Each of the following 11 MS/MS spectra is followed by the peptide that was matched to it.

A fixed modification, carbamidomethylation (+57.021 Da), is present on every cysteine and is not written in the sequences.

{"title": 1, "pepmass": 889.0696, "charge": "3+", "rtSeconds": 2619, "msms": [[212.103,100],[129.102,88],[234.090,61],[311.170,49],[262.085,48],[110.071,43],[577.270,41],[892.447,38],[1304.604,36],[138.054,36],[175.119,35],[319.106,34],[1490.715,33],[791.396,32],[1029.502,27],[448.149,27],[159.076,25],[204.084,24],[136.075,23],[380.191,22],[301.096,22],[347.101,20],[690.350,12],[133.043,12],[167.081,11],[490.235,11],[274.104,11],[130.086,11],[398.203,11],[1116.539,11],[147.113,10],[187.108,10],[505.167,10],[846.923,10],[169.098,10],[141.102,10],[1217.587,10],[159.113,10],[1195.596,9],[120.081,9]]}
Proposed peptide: (carb)-MSGECAPNVSVSVSTSHTTISGGGSRG
Estimated confidence: 99%
Fragment ions:
- 110.071: imm H
- 133.043: imm C(cam)
- 141.102: internal AP-CO
- 159.113: internal VS-CO
- 169.098: internal AP
- 187.108: internal VS
- 212.103: internal PN
- 234.090: a2
- 262.085: b2
- 274.104: internal SGE
- 301.096: b3-H2O
- 311.170: internal PNV
- 319.106: b3
- 347.101: internal GEC
- 398.203: internal PNVS
- 448.149: b4
- 490.235: y6
- 577.270: y7
- 690.350: y8
- 791.396: y9
- 892.447: y10
- 1029.502: y11
- 1116.539: y12
- 1217.587: y13
- 1304.604: y14
- 1490.715: y16

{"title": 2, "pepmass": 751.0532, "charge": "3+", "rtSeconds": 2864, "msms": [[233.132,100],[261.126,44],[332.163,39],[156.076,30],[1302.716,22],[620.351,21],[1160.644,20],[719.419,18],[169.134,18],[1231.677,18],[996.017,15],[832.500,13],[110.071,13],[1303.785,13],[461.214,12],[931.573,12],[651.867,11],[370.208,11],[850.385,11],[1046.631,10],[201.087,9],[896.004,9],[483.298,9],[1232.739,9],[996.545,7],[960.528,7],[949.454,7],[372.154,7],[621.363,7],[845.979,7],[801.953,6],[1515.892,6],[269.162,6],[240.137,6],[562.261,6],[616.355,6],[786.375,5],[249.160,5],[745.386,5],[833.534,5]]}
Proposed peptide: M(ox)IAETSSGGVAANDVIVHITLH
Estimated confidence: 99%
Fragment ions:
- 110.071: imm H
- 156.076: y1
- 201.087: internal AE
- 233.132: a2
- 261.126: b2
- 269.162: y2
- 332.163: b3
- 370.208: y3
- 372.154: internal AAND
- 461.214: b4
- 483.298: y4
- 562.261: b5
- 616.355: y11(2+)
- 620.351: y5
- 651.867: y12(2+)
- 719.419: y6
- 745.386: parent-NH3(3+)
- 832.500: y7
- 931.573: y8
- 996.017: y20(2+)
- 1160.644: y10
- 1231.677: y11
- 1302.716: y12

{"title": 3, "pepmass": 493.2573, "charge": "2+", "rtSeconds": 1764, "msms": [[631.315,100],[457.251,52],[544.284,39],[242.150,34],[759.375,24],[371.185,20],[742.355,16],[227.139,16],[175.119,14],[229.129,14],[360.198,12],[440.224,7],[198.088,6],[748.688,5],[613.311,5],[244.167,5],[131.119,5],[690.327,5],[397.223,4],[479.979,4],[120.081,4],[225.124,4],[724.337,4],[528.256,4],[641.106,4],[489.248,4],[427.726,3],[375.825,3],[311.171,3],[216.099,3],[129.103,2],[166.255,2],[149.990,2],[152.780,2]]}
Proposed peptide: (ac)-AIQSSPGQR
Estimated confidence: 99%
Fragment ions:
- 175.119: y1
- 198.088: internal QS-H2O
- 216.099: internal QS
- 227.139: b2
- 229.129: y4(2+)
- 242.150: internal IQ
- 360.198: y3
- 371.185: y7-H2O(2+)
- 427.726: y8-H2O(2+)
- 440.224: y4-NH3
- 457.251: y4
- 544.284: y5
- 613.311: y6-H2O
- 631.315: y6
- 759.375: y7

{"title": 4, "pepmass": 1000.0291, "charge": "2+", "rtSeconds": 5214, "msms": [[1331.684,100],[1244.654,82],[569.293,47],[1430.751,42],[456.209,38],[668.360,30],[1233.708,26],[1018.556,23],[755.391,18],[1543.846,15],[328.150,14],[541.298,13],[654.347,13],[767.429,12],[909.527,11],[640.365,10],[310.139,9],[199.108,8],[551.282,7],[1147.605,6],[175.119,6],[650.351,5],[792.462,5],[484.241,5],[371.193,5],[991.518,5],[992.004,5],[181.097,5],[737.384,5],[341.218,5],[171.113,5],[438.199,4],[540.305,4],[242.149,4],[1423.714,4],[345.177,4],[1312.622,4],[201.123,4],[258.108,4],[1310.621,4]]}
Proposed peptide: PTEQLVSPEPEVYEILR
Estimated confidence: 99%
Fragment ions:
- 171.113: a2
- 175.119: y1
- 181.097: b2-H2O
- 199.108: b2
- 242.149: internal QL
- 258.108: internal EQ
- 310.139: b3-H2O
- 328.150: b3
- 341.218: internal QLV
- 371.193: internal EQL
- 438.199: b4-H2O
- 456.209: b4
- 541.298: a5
- 551.282: b5-H2O
- 569.293: b5
- 640.365: a6
- 650.351: b6-H2O
- 668.360: b6
- 737.384: b7-H2O
- 755.391: b7
- 792.462: y6
- 991.518: parent-NH3(2+)
- 1018.556: y8
- 1147.605: y9
- 1244.654: y10
- 1331.684: y11
- 1430.751: y12
- 1543.846: y13

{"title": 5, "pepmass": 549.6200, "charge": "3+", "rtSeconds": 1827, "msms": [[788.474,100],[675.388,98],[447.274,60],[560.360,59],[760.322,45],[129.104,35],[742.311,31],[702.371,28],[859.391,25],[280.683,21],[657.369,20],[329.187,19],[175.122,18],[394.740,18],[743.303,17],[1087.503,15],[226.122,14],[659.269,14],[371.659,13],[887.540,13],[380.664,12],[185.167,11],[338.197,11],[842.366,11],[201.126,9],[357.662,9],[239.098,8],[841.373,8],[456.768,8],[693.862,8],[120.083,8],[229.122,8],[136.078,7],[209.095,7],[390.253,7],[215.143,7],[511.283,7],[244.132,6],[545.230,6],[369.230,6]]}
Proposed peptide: DKGDENTVIDLGSKR
Estimated confidence: 95%
Fragment ions:
- 175.122: y1
- 201.126: internal TV
- 226.122: b2-H2O
- 229.122: internal ID
- 244.132: b2
- 280.683: y5(2+)
- 338.197: y6(2+)
- 371.659: b7-H2O(2+)
- 380.664: b7(2+)
- 390.253: y3
- 394.740: y7(2+)
- 447.274: y4
- 511.283: y14(3+)
- 545.230: b5
- 560.360: y5
- 659.269: b6
- 675.388: y6
- 693.862: y13-NH3(2+)
- 702.371: y13(2+)
- 742.311: b7-H2O
- 760.322: b7
- 788.474: y7
- 841.373: b8-H2O
- 842.366: b8-NH3
- 859.391: b8
- 887.540: y8
- 1087.503: b10

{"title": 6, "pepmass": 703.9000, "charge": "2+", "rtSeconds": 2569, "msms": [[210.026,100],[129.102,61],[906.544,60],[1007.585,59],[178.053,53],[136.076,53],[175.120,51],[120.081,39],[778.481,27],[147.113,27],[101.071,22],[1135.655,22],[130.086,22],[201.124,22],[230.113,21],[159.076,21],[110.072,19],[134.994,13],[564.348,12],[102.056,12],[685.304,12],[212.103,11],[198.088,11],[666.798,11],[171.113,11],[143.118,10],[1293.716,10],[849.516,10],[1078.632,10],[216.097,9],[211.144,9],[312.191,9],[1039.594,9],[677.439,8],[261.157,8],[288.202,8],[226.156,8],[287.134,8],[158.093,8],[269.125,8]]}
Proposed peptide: IGTGATGATLYLLR
Estimated confidence: 90%
Fragment ions:
- 136.076: imm Y
- 143.118: a2
- 158.093: y1-NH3
- 171.113: b2
- 175.120: y1
- 198.088: internal GTG-H2O
- 212.103: internal TGA-H2O
- 216.097: internal GTG
- 230.113: internal TGA
- 287.134: internal GTGA
- 288.202: y2
- 564.348: y4
- 677.439: y5
- 778.481: y6
- 849.516: y7
- 906.544: y8
- 1007.585: y9
- 1078.632: y10
- 1135.655: y11
- 1293.716: y13

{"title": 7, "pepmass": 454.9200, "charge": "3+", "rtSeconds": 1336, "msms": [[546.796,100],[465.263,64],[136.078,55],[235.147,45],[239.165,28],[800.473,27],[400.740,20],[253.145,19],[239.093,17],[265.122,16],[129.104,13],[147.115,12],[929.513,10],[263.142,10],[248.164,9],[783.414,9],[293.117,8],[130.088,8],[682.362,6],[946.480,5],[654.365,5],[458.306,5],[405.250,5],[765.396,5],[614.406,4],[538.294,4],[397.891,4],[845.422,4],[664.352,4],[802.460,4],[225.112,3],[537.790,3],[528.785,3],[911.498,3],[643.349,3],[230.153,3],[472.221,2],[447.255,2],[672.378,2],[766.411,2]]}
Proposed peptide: (carb)-KVYEGERPLTK
Estimated confidence: 98%
Fragment ions:
- 129.104: y1-H2O
- 130.088: y1-NH3
- 136.078: imm Y
- 147.115: y1
- 230.153: y2-H2O
- 235.147: internal VY-CO
- 248.164: y2
- 263.142: internal VY
- 265.122: internal YE-CO
- 293.117: internal YE
- 397.891: y10(3+)
- 400.740: y7(2+)
- 458.306: y4
- 465.263: y8(2+)
- 472.221: internal EGER
- 537.790: y9-H2O(2+)
- 538.294: y9-H2O(2+) M+1
- 546.796: y9(2+)
- 614.406: y5
- 800.473: y7
- 929.513: y8

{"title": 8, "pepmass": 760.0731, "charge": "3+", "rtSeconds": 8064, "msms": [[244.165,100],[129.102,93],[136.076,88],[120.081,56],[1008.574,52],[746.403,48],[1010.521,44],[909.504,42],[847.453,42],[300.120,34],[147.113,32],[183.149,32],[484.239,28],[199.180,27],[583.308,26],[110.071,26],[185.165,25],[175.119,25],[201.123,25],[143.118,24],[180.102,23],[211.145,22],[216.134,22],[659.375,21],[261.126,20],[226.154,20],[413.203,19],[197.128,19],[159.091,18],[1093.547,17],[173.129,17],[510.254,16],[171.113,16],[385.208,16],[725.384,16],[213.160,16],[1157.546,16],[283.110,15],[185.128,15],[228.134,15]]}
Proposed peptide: SKPLPSDIAVIM(ox)YTSGSTGLPK
Estimated confidence: 99%
Fragment ions:
- 129.102: y1-H2O
- 136.076: imm Y
- 143.118: internal AV-CO
- 147.113: y1
- 171.113: internal AV
- 183.149: internal PL-CO
- 185.128: internal IA
- 185.165: internal VI-CO
- 211.145: internal PL
- 213.160: internal VI
- 216.134: b2
- 226.154: y2-H2O
- 244.165: y2
- 261.126: internal IM(ox)
- 300.120: internal PSD
- 413.203: internal LPSD
- 484.239: internal PSDIA
- 510.254: internal PLPSD
- 583.308: internal PSDIAV
- 659.375: y7
- 725.384: b7
- 746.403: y8
- 847.453: y9
- 909.504: b9
- 1008.574: b10
- 1010.521: y10
- 1093.547: y11-CH4SO
- 1157.546: y11

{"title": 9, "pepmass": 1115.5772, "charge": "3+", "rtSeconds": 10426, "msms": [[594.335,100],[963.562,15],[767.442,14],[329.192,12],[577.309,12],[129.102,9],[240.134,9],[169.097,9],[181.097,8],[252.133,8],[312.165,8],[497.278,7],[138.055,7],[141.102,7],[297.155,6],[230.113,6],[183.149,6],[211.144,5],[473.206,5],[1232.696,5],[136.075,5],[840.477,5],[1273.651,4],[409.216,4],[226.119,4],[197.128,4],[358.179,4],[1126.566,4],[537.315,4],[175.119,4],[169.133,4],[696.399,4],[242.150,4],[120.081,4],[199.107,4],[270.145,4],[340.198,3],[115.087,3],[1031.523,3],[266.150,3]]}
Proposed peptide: KPAAGLSAAPVPTAPAAGAPLM(ox)DFGNDFVPPAPRG
Estimated confidence: 90%
Fragment ions:
- 120.081: imm F
- 141.102: internal PA-CO
- 169.097: internal PA
- 169.133: internal PV-CO
- 181.097: internal PT-H2O
- 183.149: internal PL-CO
- 197.128: internal PV
- 199.107: internal PT
- 211.144: internal PL
- 226.119: internal GAP
- 230.113: internal SAA
- 240.134: internal PAA
- 242.150: internal AGL
- 252.133: internal PTA-H2O
- 266.150: internal PPA
- 270.145: internal PTA
- 297.155: internal PAAG
- 312.165: y3-NH3
- 329.192: y3
- 340.198: b8-NH3(2+)
- 358.179: internal PLM(ox)
- 473.206: internal PLM(ox)D
- 497.278: y5
- 577.309: y6-NH3
- 594.335: y6
- 696.399: b8
- 767.442: b9
- 840.477: y8
- 963.562: b11
- 1126.566: y11
- 1232.696: b14
- 1273.651: y12

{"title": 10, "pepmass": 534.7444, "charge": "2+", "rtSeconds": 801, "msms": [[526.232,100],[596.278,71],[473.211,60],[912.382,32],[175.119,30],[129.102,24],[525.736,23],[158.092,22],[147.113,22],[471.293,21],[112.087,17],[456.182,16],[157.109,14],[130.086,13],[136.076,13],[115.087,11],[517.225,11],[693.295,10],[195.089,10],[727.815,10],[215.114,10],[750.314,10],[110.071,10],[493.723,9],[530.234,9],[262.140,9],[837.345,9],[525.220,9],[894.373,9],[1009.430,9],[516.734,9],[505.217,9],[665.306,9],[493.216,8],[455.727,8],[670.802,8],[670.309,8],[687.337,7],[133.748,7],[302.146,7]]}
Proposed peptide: RGGSDGYGSGR
Estimated confidence: 99%
Fragment ions:
- 112.087: imm R-NH3
- 136.076: imm Y
- 157.109: y1-H2O
- 158.092: y1-NH3
- 175.119: y1
- 215.114: y2-NH3
- 302.146: y3-NH3
- 456.182: b5-NH3
- 473.211: b5
- 525.736: parent-H2O(2+)
- 526.232: parent-NH3(2+)
- 530.234: b6
- 596.278: y6
- 693.295: b7
- 750.314: b8
- 837.345: b9
- 894.373: b10
- 912.382: y10

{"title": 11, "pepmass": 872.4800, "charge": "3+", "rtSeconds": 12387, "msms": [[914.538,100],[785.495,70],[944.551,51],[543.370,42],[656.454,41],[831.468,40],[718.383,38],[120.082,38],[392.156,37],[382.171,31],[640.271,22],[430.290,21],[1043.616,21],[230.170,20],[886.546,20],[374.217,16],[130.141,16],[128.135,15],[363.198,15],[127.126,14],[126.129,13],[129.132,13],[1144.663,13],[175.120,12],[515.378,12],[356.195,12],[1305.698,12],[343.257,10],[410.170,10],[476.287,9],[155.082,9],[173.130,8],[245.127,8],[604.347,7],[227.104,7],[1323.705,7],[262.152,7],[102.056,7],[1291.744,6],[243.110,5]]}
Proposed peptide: GRLSLLEEPGNGTFTVILNQLTSR
Estimated confidence: 90%
Fragment ions:
- 102.056: imm E
- 120.082: imm F
- 175.120: y1
- 245.127: y2-NH3
- 262.152: y2
- 356.195: internal LNQ
- 363.198: y3
- 476.287: y4
- 604.347: y5
- 718.383: y6
- 831.468: y7
- 944.551: y8
- 1043.616: y9
- 1144.663: y10
- 1291.744: y11

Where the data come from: Sample organism: Homo sapiens. The spectra were recorded with HCD fragmentation.